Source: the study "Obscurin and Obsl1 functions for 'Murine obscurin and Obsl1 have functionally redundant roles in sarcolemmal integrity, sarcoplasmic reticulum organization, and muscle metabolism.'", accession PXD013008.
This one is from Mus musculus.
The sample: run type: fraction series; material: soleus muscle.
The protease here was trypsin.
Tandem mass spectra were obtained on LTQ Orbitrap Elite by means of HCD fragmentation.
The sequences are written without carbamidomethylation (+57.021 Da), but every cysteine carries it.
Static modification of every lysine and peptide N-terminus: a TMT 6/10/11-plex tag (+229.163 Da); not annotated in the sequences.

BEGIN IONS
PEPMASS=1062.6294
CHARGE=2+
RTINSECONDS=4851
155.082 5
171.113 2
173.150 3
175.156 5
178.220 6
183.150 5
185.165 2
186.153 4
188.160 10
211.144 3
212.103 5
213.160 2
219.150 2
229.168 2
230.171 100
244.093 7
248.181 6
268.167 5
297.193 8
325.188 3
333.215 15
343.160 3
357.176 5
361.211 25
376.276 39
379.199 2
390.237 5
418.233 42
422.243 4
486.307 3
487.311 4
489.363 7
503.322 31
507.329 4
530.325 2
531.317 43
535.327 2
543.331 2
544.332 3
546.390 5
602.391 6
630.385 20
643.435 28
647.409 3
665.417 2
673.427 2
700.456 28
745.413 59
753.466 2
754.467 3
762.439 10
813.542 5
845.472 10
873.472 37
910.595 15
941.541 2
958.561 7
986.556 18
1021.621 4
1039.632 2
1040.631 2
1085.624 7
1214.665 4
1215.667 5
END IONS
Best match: MGLVDQLVEPLGPGIK - 99%
Modifications: only the fixed ones
Chemical formula: C91[13C]8H168N20[15N]2O26S
Calculated mass: 2123.2430 Da
Precursor error: +0.6 ppm
Bond coverage: 14 of 15
Protein: Trifunctional enzyme subunit alpha, mitochondrial (Hadha, Q8BMS1)
Location: 215-230
Organism: Mus musculus
Residues whose order the peaks leave open: P13-G14
Peaks accounted for: [(376.276, "y1"), (489.363, "y2"), (643.435, "y4"), (700.456, "y5"), (813.542, "y6"), (910.595, "y7"), (1039.632, "y8"), (361.211, "b1"), (418.233, "b2"), (531.317, "b3"), (630.385, "b4"), (745.413, "b5"), (873.472, "b6"), (986.556, "b7"), (1085.624, "b8"), (1214.665, "b9"), (1021.621, "y8-H2O"), (333.215, "a1"), (390.237, "a2"), (503.322, "a3"), (602.391, "a4"), (845.472, "a6"), (958.561, "a7"), (155.082, "int GP"), (171.113, "int GL"), (183.150, "int PL-CO"), (185.165, "int LV-CO"), (211.144, "int PL"), (212.103, "int GPG"), (213.160, "int LV"), (244.093, "int DQ"), (268.167, "int PLG"), (325.188, "int LGPG"), (343.160, "int VDQ"), (357.176, "int DQL"), (422.243, "int PLGPG"), (535.327, "int PLGPGI"), (230.171, "cleaved tag"), (1040.631, "y8 isotope"), (1215.667, "b9 isotope")]